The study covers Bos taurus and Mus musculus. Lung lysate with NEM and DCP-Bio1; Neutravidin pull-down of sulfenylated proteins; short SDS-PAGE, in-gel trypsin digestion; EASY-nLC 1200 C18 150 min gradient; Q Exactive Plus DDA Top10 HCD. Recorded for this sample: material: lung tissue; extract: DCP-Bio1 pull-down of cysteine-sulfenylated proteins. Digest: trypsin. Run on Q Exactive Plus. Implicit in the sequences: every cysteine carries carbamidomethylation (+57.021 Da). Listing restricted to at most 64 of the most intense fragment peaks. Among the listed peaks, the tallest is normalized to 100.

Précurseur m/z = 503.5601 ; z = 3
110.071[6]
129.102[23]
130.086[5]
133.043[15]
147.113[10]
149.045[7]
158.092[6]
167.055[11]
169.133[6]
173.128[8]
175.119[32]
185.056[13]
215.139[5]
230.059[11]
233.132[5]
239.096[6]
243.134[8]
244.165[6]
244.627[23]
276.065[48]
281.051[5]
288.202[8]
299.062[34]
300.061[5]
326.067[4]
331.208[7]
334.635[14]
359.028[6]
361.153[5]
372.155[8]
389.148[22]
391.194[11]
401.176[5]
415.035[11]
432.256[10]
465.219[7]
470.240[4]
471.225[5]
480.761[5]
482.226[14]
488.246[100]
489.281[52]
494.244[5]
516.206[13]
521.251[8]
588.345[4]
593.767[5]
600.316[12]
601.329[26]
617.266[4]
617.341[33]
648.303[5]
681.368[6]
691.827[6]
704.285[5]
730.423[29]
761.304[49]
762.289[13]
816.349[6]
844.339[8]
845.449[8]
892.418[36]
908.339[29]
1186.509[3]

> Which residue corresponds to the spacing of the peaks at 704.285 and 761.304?
Difference 57.019, in line with glycine (G) (residue mass 57.021).

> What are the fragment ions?
175.119 y_1, 391.194 y_3, 488.246 y_4, 244.627 y_4^2, 601.329 y_5, 892.418 y_8, 401.176 b_3, 516.206 b_4, 704.285 b_6, 761.304 b_7, 908.339 b_8, 158.092 y_1-NH3, 470.240 y_4-H2O, 471.225 y_4-NH3, 372.155 b_7-H2O^2, 844.339 b_8-CH4SO, 482.226 precursor-CH4SO^3

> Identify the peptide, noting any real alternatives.
REDDTSGM[+15.9949]LPTDR [very high]

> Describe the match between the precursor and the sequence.
The error is +0.8 ppm, given a calculated m/z of 503.5597.

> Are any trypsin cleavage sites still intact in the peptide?
1 missed: after R1.

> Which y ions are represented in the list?
y1, y3, y4, y5 and y8.